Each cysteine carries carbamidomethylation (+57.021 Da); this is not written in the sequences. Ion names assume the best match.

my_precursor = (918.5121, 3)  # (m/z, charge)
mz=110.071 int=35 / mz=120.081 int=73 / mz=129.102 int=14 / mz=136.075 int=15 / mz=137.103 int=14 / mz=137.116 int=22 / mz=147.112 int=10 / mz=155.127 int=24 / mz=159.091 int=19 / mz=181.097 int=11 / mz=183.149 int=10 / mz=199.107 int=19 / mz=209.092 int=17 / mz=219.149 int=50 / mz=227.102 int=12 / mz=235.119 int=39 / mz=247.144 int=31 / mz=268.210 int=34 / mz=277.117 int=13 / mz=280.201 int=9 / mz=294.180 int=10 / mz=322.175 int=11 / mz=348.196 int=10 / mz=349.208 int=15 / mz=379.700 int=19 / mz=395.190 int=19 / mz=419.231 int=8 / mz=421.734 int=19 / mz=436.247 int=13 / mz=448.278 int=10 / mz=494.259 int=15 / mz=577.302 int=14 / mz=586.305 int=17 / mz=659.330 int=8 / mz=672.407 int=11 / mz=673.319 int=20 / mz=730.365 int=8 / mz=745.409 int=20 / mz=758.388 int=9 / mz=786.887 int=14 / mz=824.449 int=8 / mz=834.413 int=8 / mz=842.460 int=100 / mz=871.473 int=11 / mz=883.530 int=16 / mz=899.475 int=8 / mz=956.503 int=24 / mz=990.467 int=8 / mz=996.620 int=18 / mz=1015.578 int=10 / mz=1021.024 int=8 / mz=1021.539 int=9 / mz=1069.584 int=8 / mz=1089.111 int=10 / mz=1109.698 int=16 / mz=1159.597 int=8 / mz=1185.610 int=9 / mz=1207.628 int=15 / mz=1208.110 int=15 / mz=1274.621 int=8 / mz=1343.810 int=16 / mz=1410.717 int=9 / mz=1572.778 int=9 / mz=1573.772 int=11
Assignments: 155.127 is y1 +K(+8.01) | 268.210 is y2 +L | 883.530 is y8 | 996.620 is y9 +I | 1109.698 is y10 +L | 1343.810 is y12 +PH | 672.407 is y12^2 | 1015.578 is y18^2 | 1089.111 is y19^2 +F | 247.144 is b2 +VF | 348.196 is b3 +T | 577.302 is b6 +SAA | 990.467 is b9 +FHE | 1410.717 is b13 | 137.116 is y1-H2O | 1021.024 is b19-H2O^2 | 1185.610 is b22-NH3^2 | 219.149 is a2 | 110.071 is Imm-H | 120.081 is Imm-F
Putative peptide: VFTSAAFHELGLHPHLISTINTVLK(+8.01), probability 90%
Modifications: a heavy SILAC label on K25
Chemical formula: C122[13C]6H201N31[15N]2O34
Share of listed intensity explained: 38%
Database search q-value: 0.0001
Protein: ATP-dependent DNA helicase DDX31 (DDX31, Q9H8H2)
Neutral mass: 2752.514 Da
Stretches of unproven order: V1-F2, S4-A6, H8-E9, L10-H13, P14-H15, S18-V23

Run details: The sample under study is from Homo sapiens. SILAC-labelled 293T nuclear extract; pull-down with biotinylated H2A or H2AK119ub1 mononucleosomes on streptavidin beads; light and heavy eluates combined, in-gel digested; nano-LC-MS/MS on Easy nLC 1000 with Q Exactive. Conditions of this sample: strain: HEK293T; material: nuclear extract pull-down; extract: mononucleosome pull-down, in-gel digest; bait: H2AK119ub1 mononucleosome and unmodified H2A mononucleosome mixed. Digestion: trypsin. Instrument: Q Exactive; fragmentation: HCD.